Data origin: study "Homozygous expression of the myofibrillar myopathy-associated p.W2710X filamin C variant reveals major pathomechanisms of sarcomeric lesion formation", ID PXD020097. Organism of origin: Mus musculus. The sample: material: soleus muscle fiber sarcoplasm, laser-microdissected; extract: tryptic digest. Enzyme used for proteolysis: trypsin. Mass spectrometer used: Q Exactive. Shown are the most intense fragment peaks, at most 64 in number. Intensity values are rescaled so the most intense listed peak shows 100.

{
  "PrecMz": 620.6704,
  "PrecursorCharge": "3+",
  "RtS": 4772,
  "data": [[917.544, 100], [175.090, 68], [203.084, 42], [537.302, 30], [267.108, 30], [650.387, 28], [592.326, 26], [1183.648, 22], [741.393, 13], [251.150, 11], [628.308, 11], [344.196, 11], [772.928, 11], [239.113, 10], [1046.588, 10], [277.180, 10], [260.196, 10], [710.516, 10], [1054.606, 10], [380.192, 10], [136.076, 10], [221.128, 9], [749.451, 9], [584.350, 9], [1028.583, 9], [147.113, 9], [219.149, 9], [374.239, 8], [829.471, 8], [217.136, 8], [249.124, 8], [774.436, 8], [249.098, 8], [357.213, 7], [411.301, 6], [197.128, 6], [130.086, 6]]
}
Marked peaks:
- 147.113: y1 +K
- 260.196: y2 +L
- 374.239: y3 +N
- 537.302: y4 +Y
- 650.387: y5 +L
- 749.451: y6 +V
- 917.544: y8 +PA
- 1046.588: y9 +E
- 1183.648: y10 +H
- 592.326: y10++
- 772.928: y13++ +TFL
- 829.471: y14++ +L
- 203.084: b2 +AM
- 130.086: y1-NH3
- 357.213: y3-NH3
- 1028.583: y9-H2O
- 175.090: a2
- 221.128: internal TF-CO
- 239.113: internal HE-CO
- 249.098: internal HE-H2O
- 249.124: internal TF
- 251.150: internal LH
- 267.108: internal HE
- 380.192: internal LHE
- 136.076: imm(Y)
First choice: AMLTFLHEPAVLYNLK
Match confidence: 90%
Elemental formula: C88H138N20O22S
Monoisotopic mass: 1859.0015 Da
Precursor mass error: -6.5 ppm
Intensity explained: 82%
Bond coverage: 11 of 15
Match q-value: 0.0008
Residues whose order the peaks leave open: A1-M2, T4-L6, P9-A10